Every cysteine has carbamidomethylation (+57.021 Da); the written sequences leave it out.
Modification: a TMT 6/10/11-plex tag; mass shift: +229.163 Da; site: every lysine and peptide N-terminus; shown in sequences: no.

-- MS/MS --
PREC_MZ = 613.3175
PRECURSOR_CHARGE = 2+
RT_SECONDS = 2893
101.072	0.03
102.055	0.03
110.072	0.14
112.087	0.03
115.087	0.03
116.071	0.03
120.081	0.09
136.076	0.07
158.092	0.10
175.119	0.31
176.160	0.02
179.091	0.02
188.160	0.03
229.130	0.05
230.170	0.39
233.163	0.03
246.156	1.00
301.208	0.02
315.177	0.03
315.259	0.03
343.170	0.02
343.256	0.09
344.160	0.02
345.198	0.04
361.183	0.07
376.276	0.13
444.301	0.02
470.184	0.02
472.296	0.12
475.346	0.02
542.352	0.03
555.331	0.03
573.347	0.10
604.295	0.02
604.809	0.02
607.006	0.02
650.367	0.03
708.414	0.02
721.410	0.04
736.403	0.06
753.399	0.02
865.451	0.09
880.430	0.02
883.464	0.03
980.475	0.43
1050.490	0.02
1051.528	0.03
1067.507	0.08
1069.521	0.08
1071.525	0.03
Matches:
1. LETYEN[Deamidated]AR [near certain, 99%]
Formula: C50[13C]4H85N12[15N]O19
Precursor error: +1.2 ppm
Cleavages seen: 7 of 7
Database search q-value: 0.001
From protein: Pre-mRNA-processing factor 6 (Prpf6, Q91YR7)
Position in protein: 443-450
Protein's organism: Mus musculus
Order taken from the database: none
Assignments: 175.119 [y1 +R]; 246.156 [y2 +A]; 361.183 [y3 +N[Deamidated]]; 343.256 [b1 +L]; 472.296 [b2 +E]; 573.347 [b3 +T]; 736.403 [b4 +Y]; 865.451 [b5 +E]; 980.475 [b6 +N[Deamidated]]; 1051.528 [b7 +A]; 158.092 [y1-NH3]; 229.130 [y2-NH3]; 343.170 [y3-H2O]; 344.160 [y3-NH3]; 555.331 [b3-H2O]; 315.259 [a1]; 444.301 [a2]; 708.414 [a4]; 604.809 [p-NH3^2]; 102.055 [imm E]; 112.087 [imm R-NH3]; 136.076 [imm Y]; 230.170 [tag ion]

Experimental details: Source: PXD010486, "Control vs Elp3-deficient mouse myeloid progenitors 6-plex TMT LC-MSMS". Biological source: Mus musculus. The proteins had been digested by trypsin. MS/MS acquired on Q Exactive.